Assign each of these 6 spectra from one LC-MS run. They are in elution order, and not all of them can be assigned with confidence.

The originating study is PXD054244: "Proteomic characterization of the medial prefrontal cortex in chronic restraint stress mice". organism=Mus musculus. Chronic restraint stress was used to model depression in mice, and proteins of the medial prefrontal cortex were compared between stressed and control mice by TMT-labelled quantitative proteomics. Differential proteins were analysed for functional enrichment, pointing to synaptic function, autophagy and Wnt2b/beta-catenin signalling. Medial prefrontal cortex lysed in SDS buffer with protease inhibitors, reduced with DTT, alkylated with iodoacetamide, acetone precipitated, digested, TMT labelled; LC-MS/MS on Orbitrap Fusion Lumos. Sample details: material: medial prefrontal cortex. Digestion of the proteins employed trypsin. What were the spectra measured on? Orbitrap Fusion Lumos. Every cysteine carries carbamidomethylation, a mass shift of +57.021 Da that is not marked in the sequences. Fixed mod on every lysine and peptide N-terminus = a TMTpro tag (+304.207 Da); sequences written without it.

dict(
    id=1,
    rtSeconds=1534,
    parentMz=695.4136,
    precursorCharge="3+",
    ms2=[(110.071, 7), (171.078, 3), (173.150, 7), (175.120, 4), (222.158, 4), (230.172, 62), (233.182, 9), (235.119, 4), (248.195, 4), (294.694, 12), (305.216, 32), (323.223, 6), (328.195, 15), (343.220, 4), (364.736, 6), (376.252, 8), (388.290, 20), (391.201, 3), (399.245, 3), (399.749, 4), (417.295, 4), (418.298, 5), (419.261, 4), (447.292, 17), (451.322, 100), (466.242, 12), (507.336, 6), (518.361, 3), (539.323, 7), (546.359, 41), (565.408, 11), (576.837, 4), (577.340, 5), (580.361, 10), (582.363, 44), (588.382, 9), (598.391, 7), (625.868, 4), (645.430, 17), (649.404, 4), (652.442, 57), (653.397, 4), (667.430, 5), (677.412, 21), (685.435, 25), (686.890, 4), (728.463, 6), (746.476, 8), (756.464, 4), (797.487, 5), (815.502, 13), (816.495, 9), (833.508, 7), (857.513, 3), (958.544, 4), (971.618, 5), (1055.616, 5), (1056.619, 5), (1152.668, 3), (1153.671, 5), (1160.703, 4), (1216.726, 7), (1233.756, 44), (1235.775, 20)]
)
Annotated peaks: no ion series assigned
Match: no peptide assigned
Several fragments fit a peptide of similar m/z: AAVVTSPPPTTAPHK (3+), giving b2 = 447.292; y1 = 451.322; b3 = 546.359; y2 = 588.382; b4 = 645.430; y3 = 685.435; b5 = 746.476; y4 = 756.464; b6 = 833.508; y5 = 857.513; y7 = 1055.616; y8 = 1152.668

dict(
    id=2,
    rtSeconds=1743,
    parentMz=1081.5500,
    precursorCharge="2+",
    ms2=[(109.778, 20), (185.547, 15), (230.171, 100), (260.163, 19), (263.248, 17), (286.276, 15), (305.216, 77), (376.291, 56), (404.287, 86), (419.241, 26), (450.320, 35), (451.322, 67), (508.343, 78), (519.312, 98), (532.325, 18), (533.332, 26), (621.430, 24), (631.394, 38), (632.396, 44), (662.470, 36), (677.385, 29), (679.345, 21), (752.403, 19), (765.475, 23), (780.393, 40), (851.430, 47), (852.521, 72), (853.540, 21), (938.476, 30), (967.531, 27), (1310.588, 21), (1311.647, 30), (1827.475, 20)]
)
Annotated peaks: no ion series assigned
Match: no peptide assigned

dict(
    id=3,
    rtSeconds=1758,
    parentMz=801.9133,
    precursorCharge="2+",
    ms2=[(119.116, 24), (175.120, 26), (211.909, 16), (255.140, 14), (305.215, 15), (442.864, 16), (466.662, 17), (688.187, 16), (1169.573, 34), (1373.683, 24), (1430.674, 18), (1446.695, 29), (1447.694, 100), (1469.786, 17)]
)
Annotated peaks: no ion series assigned
Match: unidentified

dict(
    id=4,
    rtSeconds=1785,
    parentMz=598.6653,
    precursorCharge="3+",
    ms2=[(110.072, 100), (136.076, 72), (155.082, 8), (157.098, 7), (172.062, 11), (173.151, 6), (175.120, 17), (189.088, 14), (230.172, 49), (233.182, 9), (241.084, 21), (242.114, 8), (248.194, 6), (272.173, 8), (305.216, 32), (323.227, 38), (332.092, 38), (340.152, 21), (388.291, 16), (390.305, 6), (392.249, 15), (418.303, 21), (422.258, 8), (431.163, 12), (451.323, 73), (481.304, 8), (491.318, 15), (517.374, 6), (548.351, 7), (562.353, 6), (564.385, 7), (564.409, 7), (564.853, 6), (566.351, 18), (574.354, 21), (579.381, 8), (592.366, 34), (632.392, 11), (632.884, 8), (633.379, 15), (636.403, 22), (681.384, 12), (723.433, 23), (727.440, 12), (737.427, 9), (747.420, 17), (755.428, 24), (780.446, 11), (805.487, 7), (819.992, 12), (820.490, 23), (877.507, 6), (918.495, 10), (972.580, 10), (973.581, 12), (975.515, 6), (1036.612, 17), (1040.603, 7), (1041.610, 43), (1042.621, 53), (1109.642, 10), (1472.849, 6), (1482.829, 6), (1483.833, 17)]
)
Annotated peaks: no ion series assigned
Match: unknown

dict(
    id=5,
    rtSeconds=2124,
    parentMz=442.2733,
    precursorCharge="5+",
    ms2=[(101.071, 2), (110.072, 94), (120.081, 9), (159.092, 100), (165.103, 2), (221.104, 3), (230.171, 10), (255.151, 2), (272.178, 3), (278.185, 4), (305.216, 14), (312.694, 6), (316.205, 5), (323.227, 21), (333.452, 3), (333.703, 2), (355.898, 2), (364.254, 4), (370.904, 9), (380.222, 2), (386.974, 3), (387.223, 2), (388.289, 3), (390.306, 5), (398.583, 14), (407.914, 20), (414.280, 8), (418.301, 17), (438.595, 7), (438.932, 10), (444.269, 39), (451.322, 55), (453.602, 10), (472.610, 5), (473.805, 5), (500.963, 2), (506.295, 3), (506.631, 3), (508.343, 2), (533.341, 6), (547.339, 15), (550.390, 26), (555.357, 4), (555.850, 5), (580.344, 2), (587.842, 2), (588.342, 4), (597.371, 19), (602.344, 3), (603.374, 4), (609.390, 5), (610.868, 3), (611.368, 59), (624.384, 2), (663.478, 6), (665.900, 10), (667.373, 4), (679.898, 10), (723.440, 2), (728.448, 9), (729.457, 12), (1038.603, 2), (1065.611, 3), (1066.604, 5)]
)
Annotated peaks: no ion series assigned
Match: not identified

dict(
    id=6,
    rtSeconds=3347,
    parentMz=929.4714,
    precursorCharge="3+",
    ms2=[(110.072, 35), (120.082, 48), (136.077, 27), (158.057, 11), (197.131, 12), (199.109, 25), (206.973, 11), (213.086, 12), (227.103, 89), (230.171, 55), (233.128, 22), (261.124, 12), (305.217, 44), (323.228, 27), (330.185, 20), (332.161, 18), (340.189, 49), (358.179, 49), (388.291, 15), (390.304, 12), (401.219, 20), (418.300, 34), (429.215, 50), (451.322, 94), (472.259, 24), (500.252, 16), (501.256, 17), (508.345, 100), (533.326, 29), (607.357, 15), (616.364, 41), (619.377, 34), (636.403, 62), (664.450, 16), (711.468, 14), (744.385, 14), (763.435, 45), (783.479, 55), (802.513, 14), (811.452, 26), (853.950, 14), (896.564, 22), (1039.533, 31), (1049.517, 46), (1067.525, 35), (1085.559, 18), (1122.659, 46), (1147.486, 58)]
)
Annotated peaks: no ion series assigned
Match: no confident match